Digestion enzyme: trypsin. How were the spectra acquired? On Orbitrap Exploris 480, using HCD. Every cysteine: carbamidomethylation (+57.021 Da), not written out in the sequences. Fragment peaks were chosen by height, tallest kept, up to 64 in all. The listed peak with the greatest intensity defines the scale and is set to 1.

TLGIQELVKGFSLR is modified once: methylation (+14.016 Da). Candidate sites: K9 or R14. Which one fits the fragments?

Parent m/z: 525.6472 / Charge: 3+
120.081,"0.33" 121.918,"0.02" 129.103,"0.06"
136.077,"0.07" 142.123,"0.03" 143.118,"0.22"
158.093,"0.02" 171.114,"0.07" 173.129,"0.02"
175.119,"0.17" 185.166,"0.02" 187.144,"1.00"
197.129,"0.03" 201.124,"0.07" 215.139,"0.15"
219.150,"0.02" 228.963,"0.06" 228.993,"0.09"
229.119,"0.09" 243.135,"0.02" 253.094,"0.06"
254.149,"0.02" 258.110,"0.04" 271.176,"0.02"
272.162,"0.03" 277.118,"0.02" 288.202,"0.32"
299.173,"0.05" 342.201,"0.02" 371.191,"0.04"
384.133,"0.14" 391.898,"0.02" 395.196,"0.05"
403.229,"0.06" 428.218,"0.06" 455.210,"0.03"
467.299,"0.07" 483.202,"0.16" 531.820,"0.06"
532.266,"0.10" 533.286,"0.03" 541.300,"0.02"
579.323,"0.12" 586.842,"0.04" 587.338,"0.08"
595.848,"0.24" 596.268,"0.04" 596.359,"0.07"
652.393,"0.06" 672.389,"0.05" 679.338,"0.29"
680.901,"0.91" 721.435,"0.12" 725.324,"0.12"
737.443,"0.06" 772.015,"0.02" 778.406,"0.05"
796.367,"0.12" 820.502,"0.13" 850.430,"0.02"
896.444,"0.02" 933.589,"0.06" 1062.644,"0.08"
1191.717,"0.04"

Site assignment: K9 (TLGIQELVK(me)GFSLR). Evidence: y1+ at 175.119, y2+ at 288.202 and y5+ at 579.323. Fits K9. Does not fit R14.

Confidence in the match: very likely, 90%
Labelled peaks: 120.081 -> imm(F), 143.118 -> internal LG-CO, 158.093 -> y1-NH3+, 171.114 -> internal LG, 173.129 -> internal SL-CO, 175.119 -> y1+, 187.144 -> a2+, 197.129 -> b2-H2O+, 201.124 -> internal SL, 215.139 -> b2+, 243.135 -> internal EL, 254.149 -> b3-H2O+, 258.110 -> internal QE, 271.176 -> y2-NH3+, 272.162 -> b3+, 288.202 -> y2+, 299.173 -> internal GIQ, 342.201 -> internal ELV, 371.191 -> internal IQE, 428.218 -> internal GIQE, 467.299 -> y8++, 531.820 -> y9++, 579.323 -> y5+, 586.842 -> y10-H2O++, 587.338 -> y10-NH3++, 595.848 -> y10++, 652.393 -> y11++, 672.389 -> y12-NH3++, 680.901 -> y12++, 721.435 -> y6+, 737.443 -> y13++, 820.502 -> y7+, 933.589 -> y8+, 1062.644 -> y9+